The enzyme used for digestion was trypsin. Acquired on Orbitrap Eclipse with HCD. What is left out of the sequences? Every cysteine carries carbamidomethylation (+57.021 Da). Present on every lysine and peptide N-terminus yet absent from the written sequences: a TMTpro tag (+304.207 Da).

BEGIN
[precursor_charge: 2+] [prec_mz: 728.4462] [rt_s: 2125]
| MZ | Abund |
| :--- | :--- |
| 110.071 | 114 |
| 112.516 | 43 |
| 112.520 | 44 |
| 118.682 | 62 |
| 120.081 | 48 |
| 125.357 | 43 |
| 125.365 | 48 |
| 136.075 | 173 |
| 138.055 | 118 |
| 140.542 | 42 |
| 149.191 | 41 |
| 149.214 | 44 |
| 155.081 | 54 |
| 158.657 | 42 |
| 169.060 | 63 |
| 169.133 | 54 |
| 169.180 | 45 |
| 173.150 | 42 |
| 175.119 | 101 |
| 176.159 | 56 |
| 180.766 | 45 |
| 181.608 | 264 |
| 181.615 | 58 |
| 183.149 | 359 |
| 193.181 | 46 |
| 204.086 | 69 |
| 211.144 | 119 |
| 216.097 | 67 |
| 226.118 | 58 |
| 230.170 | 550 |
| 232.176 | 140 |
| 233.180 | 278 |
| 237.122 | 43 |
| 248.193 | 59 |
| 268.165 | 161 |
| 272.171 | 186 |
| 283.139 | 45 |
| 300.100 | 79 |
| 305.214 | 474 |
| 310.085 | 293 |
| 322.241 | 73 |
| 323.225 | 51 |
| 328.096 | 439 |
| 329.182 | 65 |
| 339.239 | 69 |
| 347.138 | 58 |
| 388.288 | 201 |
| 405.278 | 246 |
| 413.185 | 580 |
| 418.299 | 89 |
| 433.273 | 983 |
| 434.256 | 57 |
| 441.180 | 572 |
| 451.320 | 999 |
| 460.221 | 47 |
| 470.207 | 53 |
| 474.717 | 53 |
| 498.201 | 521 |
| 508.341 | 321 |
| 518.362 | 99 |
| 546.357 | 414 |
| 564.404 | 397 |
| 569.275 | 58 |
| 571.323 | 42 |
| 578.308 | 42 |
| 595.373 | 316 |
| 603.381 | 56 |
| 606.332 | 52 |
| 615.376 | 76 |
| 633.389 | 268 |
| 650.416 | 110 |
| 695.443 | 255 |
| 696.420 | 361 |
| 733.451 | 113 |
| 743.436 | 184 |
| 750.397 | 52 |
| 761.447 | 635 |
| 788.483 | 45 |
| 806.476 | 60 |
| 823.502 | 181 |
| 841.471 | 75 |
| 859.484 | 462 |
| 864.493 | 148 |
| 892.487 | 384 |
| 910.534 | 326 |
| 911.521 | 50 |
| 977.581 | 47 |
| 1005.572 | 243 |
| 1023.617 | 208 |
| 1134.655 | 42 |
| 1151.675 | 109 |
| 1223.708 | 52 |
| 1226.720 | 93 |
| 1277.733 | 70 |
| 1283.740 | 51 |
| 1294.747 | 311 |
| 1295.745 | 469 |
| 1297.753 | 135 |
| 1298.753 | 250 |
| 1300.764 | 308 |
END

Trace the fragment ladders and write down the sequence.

The uncharged mass of the precursor at m/z 728.4462 (2+) is 1454.878 Da.

The y ions, taken from the C-terminus, build up from water plus a proton (19.018):
y1 451.320: +432.302 = K(+304.21)
y2 564.404: +113.084 = L/I
y3 695.443: +131.039 = M
y4 823.502: +128.059 = Q
y5 910.534: +87.032 = S
y6 1023.617: +113.083 = L/I
Step from the final y ion to the whole peptide (MH+): 432.27 = Q with the terminal +304.21

b ladder from the N-terminus, baseline proton = 1.007:
b1 433.273: +432.266 = Q with the terminal +304.21
b2 546.357: +113.084 = L/I
b3 633.389: +87.032 = S
b4 761.447: +128.058 = Q
b5 892.487: +131.040 = M
b6 1005.572: +113.085 = L/I
Between the last b ion and the whole peptide (MH+ - H2O): 432.30 = K(+304.21)

It matches QLSQMLK, which is 1454.878 Da by calculation. Caveat: nothing in these steps tells L from I.

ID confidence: very high, 99%
Peak assignments:
451.320: y_1
564.404: y_2
695.443: y_3
823.502: y_4
910.534: y_5
1023.617: y_6
433.273: b_1
546.357: b_2
633.389: b_3
761.447: b_4
892.487: b_5
1005.572: b_6
806.476: y_4-17
615.376: b_3-18
743.436: b_4-18
405.278: a_1
518.362: a_2
733.451: a_4
864.493: a_5
977.581: a_6
329.182: internal LSQ
347.138: internal SQM
460.221: internal LSQM
305.214: whole tag